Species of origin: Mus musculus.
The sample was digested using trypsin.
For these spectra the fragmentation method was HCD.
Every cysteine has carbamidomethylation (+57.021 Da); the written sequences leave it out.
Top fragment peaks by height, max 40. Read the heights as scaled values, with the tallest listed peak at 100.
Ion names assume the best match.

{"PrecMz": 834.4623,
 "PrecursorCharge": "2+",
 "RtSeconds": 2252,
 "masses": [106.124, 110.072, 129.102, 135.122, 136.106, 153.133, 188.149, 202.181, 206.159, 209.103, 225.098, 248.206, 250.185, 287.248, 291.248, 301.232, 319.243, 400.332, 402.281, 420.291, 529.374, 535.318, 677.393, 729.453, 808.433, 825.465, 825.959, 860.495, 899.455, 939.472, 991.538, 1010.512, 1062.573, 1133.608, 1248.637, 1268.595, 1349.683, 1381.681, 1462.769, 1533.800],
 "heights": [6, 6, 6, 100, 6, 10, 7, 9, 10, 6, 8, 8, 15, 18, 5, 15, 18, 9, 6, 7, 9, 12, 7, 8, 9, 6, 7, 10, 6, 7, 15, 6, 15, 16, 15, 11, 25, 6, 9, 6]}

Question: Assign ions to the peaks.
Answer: 135.122 y1-H2O; 1349.683 y12; 319.243 b3; 287.248 y2; 1133.608 y10; 1062.573 y9; 991.538 y8; 301.232 b3-H2O; 1248.637 y11; 535.318 b5; 1268.595 b12; 153.133 y1; 860.495 y7; 206.159 b2; 1462.769 y13; 400.332 y3; 529.374 y4; 808.433 b8; 248.206 int LK[Label:13C(6)]; 729.453 y6; 677.393 b7; 188.149 b2-H2O; 939.472 b9; 420.291 b4; 825.959 p-H2O(2+) iso1; 136.106 y1-NH3; 1533.800 y14; 402.281 b4-H2O; 1381.681 b13; 825.465 p-H2O(2+); 1010.512 b10; 291.248 a3

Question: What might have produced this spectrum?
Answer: K[Label:13C(6)]AITDAAMMAEELK[Label:13C(6)]K[Label:13C(6)] (confidence 0.99)

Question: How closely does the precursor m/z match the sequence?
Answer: The calculated m/z equals 834.4639; accordingly, the error equals -1.9 ppm.

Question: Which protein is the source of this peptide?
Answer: Myosin-2 (Myh2, G3UW82), residues 1764 to 1778 (not unique: other genes encoding it, 8).

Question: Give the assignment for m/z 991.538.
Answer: Peak m/z 991.538 -> y8: the last 8 residues (MMAEELKK), charge 1+.

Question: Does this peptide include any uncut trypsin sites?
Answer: None.